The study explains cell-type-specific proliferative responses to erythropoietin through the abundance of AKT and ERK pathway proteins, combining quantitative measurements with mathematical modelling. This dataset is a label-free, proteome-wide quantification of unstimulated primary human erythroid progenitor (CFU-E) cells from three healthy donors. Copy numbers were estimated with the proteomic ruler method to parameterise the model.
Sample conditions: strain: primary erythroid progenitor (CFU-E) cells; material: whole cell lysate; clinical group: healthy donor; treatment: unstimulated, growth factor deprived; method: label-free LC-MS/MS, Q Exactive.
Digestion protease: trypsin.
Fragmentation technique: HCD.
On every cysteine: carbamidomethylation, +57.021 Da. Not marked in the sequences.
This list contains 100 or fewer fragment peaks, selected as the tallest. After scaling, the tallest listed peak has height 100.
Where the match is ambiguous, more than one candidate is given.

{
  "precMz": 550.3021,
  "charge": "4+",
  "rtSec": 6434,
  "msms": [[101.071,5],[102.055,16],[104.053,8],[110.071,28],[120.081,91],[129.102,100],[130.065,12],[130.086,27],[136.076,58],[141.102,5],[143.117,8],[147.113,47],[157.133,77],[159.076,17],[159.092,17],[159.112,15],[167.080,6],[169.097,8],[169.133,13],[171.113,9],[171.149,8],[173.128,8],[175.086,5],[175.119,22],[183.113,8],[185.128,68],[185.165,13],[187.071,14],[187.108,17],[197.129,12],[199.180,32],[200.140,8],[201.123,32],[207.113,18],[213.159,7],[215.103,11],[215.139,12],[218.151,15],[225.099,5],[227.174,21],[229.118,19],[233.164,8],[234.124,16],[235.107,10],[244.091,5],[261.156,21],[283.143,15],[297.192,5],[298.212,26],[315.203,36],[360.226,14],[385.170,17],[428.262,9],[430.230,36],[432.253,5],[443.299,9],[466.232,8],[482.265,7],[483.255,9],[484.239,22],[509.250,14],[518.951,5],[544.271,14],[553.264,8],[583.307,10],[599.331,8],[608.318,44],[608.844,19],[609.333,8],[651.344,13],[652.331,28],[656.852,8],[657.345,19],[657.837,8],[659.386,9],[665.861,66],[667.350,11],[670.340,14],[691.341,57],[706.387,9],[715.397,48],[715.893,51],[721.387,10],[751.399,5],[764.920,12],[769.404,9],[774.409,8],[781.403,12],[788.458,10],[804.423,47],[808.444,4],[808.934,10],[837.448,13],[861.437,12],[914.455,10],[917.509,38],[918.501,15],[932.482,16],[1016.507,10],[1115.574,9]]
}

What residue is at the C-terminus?
That is lysine (K).

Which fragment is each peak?
m/z 147.113: y1 +K
m/z 218.151: y2 +A
m/z 315.203: y3 +P
m/z 443.299: y4 +K
m/z 665.861: y11++
m/z 715.397: y12++ +V
m/z 764.920: y13++ +V
m/z 808.444: y14++ +S
m/z 197.129: b2 +VP
m/z 484.239: b5 +TAN[Deamidated]
m/z 583.307: b6 +V
m/z 670.340: b7 +S
m/z 769.404: b8 +V
m/z 129.102: y1-H2O
m/z 130.086: y1-NH3
m/z 200.140: y2-H2O
m/z 201.123: y2-NH3
m/z 297.192: y3-H2O
m/z 656.852: y11-H2O++
m/z 657.345: y11-NH3++
m/z 706.387: y12-H2O++
m/z 466.232: b5-H2O
m/z 652.331: b7-H2O
m/z 751.399: b8-H2O
m/z 169.133: a2
m/z 385.170: internal PTAN[Deamidated]
m/z 102.055: imm(E)
m/z 715.893: y12++ iso1

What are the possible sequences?
1. VPTAN[Deamidated]VSVVDLTCRLEKPAK, probability 0.99

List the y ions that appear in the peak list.
y1, y2, y3, y4, y11, y12, y13 and y14.

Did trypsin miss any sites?
Missed sites: 1, after R14.

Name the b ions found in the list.
b2, b5, b6, b7 and b8.

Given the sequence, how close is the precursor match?
With a calculated m/z of 550.3017, the error comes to +0.7 ppm.